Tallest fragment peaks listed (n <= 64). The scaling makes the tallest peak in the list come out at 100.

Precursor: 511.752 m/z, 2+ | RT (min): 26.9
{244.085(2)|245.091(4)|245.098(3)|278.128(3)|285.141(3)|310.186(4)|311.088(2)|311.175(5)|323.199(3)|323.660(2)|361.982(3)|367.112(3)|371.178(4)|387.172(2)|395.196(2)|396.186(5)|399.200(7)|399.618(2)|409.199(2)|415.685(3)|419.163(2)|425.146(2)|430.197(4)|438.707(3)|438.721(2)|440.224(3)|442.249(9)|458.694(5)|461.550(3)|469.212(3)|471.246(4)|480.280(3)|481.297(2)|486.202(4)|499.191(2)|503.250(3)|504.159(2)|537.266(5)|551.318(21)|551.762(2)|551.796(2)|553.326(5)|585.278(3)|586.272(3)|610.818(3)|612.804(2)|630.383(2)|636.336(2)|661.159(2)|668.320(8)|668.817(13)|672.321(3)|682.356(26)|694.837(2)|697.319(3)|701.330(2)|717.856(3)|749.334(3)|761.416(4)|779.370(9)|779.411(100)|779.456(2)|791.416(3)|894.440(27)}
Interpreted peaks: {"y4": 480.280, "y5 +A": 551.318, "y6 +M": 682.356, "y7 +P": 779.411, "y8 +D": 894.440, "y8-H2O++": 438.721}
Rank 1: GADPMAAVYK
Reliability: firm
Molecular formula: C45H71N11O14S
Calculated monoisotopic mass: 1021.4903 Da
Share of listed intensity explained: 47%
Bonds covered: 5 of 9
Precursor neutral mass: 1021.489 Da
Residues the ladder does not order: G1-A2, A7-K10

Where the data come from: Organism(s): Caulobacter vibrioides NA1000. Conditions of this sample: strain: NA1000; medium: PYE. Enzyme: trypsin. Acquisition instrument: timsTOF Pro.